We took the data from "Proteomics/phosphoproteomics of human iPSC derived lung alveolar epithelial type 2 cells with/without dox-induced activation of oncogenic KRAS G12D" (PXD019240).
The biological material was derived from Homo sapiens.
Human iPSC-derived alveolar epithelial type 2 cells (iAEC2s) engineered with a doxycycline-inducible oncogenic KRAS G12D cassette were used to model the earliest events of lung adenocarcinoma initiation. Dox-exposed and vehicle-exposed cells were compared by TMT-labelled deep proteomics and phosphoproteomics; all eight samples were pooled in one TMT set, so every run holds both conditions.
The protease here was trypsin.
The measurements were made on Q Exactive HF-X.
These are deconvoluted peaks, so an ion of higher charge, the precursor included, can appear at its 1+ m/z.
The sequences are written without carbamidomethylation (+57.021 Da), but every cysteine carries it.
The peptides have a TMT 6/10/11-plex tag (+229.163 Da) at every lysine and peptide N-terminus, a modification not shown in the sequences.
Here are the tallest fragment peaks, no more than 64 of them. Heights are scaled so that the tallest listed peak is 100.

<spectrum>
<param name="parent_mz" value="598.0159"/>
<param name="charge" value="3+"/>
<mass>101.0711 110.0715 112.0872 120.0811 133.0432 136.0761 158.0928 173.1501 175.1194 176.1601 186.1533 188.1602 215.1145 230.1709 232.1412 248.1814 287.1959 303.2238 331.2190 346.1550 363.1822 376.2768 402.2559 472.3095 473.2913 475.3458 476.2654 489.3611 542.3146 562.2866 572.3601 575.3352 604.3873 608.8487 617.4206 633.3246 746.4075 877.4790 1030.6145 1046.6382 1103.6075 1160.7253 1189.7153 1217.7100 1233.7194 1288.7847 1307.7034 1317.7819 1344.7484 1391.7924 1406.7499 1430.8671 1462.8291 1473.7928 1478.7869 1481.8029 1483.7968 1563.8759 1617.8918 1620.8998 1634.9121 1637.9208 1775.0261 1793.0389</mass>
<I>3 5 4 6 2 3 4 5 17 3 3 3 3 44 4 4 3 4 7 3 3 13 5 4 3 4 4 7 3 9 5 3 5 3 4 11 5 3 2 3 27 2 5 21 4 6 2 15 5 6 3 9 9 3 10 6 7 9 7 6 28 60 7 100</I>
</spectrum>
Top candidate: TACAINKVLMGR
Confidence in the match: confident
Other contenders: none
Molecular formula: C71[13C]8H140N20[15N]2O20S2 | Calculated monoisotopic mass: 1791.0265 Da | Mass error: -0.3 ppm | Intensity explained: 28% | Bond coverage: 10 of 11 | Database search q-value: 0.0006 | Precursor neutral mass: 1791.026 Da | Residues the ladder does not order: N6-K7
Assignments: 230.1709 is intact tag; 1217.7100 is b7; 175.1194 is y1; 633.3246 is b4; 562.2866 is b3; 331.2190 is b1; 1189.7153 is a7; 402.2559 is b2; 746.4075 is b5; 232.1412 is y2; 476.2654 is y4; 158.0928 is y1-17; 303.2238 is a1; 112.0872 is imm(R-17); 1046.6382 is y7; 363.1822 is y3; 215.1145 is y2-17; 575.3352 is y5; 346.1550 is y3-17; 133.0432 is imm(C(cam))